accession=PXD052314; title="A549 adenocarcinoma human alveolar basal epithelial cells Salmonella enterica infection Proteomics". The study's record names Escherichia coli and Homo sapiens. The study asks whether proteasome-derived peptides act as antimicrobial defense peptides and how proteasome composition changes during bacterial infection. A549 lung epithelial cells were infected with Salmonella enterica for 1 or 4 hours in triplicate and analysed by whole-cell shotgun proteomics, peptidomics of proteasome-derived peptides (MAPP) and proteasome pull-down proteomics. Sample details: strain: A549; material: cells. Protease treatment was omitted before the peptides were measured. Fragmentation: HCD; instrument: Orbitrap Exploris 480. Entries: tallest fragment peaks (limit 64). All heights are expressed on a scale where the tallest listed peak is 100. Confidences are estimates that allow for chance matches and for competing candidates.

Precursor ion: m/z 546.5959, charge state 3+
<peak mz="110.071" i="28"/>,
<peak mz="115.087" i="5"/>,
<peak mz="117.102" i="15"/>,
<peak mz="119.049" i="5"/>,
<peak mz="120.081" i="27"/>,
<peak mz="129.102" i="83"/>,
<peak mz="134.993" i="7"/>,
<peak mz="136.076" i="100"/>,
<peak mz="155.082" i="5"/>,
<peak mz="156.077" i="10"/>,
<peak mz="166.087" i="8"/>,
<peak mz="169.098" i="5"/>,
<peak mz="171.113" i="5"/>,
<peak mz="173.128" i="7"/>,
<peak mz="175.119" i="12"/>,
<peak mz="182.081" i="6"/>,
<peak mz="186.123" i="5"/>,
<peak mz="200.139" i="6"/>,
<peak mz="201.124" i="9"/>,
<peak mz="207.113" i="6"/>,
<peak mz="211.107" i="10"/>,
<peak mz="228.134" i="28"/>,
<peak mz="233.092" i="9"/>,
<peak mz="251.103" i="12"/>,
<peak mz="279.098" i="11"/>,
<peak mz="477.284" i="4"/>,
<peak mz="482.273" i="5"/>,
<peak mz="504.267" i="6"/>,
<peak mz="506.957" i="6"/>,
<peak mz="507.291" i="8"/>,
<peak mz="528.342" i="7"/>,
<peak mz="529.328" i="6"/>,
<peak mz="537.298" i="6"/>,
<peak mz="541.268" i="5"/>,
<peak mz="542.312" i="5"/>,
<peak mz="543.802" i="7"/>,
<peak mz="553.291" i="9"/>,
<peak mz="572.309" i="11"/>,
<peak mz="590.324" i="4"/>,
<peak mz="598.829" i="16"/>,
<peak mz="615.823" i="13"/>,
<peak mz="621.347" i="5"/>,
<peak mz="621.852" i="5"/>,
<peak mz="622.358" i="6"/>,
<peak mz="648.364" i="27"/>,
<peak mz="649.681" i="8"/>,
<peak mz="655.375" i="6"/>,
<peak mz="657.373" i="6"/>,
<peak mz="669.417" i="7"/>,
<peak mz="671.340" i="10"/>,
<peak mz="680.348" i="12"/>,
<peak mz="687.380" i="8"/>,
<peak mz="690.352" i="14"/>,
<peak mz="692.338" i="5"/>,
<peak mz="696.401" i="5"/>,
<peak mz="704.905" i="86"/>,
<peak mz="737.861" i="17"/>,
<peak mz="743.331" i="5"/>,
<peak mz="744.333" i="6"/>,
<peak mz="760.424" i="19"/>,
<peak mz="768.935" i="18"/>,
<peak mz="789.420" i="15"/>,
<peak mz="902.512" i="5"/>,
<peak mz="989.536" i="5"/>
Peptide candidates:
- YDESGPSIVHRKCF - 99%
Formula: C72H108N20O22S | Calculated monoisotopic mass: 1636.7668 Da | Mass error: -0.6 ppm | Share of listed intensity explained: 36% | Backbone bonds with an ion: 11 of 13 | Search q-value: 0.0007
Labelled peaks: 110.071 = imm H; 120.081 = imm F; 136.076 = imm Y; 166.087 = y1; 251.103 = a2; 279.098 = b2; 543.802 = y9^2; 553.291 = y4; 572.309 = y10^2; 615.823 = y11^2; 671.340 = y12-H2O^2; 680.348 = y12^2; 690.352 = y5; 737.861 = y13^2; 789.420 = y6; 902.512 = y7; 989.536 = y8